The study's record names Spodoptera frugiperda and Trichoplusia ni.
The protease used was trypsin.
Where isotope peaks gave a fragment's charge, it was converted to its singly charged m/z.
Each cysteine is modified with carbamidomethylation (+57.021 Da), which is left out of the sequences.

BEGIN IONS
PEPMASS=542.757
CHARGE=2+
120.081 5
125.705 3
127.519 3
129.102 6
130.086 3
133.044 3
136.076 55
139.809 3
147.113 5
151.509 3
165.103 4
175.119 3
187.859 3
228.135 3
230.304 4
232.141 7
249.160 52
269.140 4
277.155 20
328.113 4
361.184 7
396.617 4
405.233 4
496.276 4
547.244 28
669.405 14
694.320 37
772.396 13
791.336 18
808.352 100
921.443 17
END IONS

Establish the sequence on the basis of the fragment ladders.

The 2+ precursor ion, m/z 542.757, has neutral mass 1083.499 Da.

Series: y; read from: C-terminus; start: water plus a proton (19.018):
y1 175.119: +156.101 = R
y2 232.141: +57.022 = G
y3 361.184: +129.043 = E
y ion 547.244: +186.060 = a gap that may be W, or A + D, or E + G (this step gives no order)
y ion 694.320: +147.076 = F
y ion 808.352: +114.032 = N
y ion 921.443: +113.091 = L/I
The last y ion falls 163.06 short of MH+, which corresponds to Y

Putting the steps together: YLNF[186.060]EGR. This is not a full sequence. L = Leu or Ile.

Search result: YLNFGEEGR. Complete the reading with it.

186.060 Da is GE, whose residues add up to 186.064.
Calculated mass 1083.499 Da; observed 1083.499 Da.

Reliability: almost certain, 99%
Peak labels:
y1	175.119
y2	232.141
y3	361.184
y5	547.244
y6	694.320
y7	808.352
y8	921.443
b2	277.155
y7-17	791.336
a2	249.160
internal LN	228.135
imm. F	120.081
imm. Y	136.076